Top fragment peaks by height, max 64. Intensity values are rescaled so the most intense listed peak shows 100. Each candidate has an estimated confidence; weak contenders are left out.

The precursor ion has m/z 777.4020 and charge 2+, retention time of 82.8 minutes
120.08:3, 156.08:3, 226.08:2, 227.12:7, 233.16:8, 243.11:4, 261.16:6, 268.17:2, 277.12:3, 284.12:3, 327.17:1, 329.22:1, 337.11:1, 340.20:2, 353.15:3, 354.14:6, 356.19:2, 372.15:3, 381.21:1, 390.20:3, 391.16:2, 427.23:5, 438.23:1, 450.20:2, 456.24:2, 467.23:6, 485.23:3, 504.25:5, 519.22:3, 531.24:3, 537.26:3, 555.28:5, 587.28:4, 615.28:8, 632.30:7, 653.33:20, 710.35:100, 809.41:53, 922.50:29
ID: LFENQLVGPESIAH, probability 99%
Modified residues: none | Chemical formula: C70H108N18O22 | Bonds covered: 11 of 13 | Protein: Adipocyte plasma membrane-associated protein (APMAP, Q9HDC9) | Location: 94-107 | Organism: Homo sapiens | Neutral mass: 1552.789 Da | Order not shown by the fragments: L1-F2, P9-E10
Labelled peaks: 120.08 [imm F] | 156.08 [y1] | 227.12 [y2] | 233.16 [a2] | 243.11 [NQ internal] | 261.16 [b2] | 277.12 [FE internal] | 284.12 [GPE internal] | 340.20 [y3] | 354.14 [ENQ-H2O internal] | 356.19 [NQL internal] | 372.15 [ENQ internal] | 390.20 [b3] | 391.16 [FEN internal] | 427.23 [y4] | 485.23 [ENQL internal] | 504.25 [b4] | 519.22 [FENQ internal] | 615.28 [b5-NH3] | 632.30 [b5] | 653.33 [y6] | 710.35 [y7] | 809.41 [y8] | 922.50 [y9]

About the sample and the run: Sample species: Homo sapiens. The study asks whether the tumor extracellular matrix directly educates tumor-associated macrophage phenotypes in ovarian cancer omental metastasis. Patient metastatic tissues were decellularized, and their ECM composition was profiled by ECM-focused proteomics; these profiles were grouped into ECM composition groups and related to disease score and immune cell counts. Monocytes were then cultured on the decellularized tissues. Conditions of this sample: clinical group: ovarian cancer metastasis; extract: ECM enrichment, urea solubilization, trypsin digest. The digestion used trypsin. Acquisition instrument: Q Exactive.